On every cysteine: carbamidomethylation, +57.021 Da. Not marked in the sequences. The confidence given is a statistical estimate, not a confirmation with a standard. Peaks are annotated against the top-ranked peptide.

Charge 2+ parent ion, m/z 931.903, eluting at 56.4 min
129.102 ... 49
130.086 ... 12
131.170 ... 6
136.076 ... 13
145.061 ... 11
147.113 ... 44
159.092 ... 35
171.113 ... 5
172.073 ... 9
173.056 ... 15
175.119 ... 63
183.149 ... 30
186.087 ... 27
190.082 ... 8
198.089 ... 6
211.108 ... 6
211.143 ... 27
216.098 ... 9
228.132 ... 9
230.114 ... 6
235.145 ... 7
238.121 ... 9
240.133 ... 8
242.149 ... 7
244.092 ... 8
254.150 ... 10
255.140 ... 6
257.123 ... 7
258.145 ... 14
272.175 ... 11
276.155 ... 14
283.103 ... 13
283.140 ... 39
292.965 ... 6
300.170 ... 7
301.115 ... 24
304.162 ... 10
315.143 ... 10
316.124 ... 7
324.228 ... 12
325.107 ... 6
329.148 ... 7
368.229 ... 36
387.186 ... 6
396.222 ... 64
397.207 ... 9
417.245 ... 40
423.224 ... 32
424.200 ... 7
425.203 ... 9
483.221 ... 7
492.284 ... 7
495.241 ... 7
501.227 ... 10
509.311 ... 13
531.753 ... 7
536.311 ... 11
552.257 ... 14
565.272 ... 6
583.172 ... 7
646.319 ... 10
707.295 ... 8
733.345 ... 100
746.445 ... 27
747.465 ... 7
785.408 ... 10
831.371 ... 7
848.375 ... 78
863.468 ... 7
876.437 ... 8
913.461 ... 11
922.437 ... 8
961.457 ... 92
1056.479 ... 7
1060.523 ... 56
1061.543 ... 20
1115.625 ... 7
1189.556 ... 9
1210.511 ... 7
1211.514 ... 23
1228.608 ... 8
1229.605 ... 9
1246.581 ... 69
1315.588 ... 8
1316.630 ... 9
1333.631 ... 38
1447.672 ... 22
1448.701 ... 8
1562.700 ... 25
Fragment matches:
145.061,a2+
173.056,b2+
175.119,y1+
186.087,int(GQ)
216.098,int(QD-CO)
244.092,int(QD)
283.103,b3-H2O+
301.115,b3+
304.162,y2+
417.245,y3+
646.319,y5+
733.345,y6+
848.375,y7+
961.457,y8+
1060.523,y9+
1189.556,y10+
1246.581,y11+
1315.588,y12-H2O+
1333.631,y12+
1447.672,y13+
1562.700,y14+
Likeliest peptide: DGQDNSGEVLDSNDLER, probability 99%
Molecular formula: C72H115N23O35
Monoisotopic mass: 1861.7926 Da
Observed mass: 1861.791 Da
Order taken from the database: D1-G2, N13-D14

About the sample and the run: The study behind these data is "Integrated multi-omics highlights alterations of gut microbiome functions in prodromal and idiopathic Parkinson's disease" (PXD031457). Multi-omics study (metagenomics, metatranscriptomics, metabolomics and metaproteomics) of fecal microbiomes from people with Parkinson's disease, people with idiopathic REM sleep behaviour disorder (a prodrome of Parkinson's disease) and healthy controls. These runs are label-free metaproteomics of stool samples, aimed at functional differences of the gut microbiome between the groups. Protease used: trypsin. These spectra were measured on Q Exactive HF.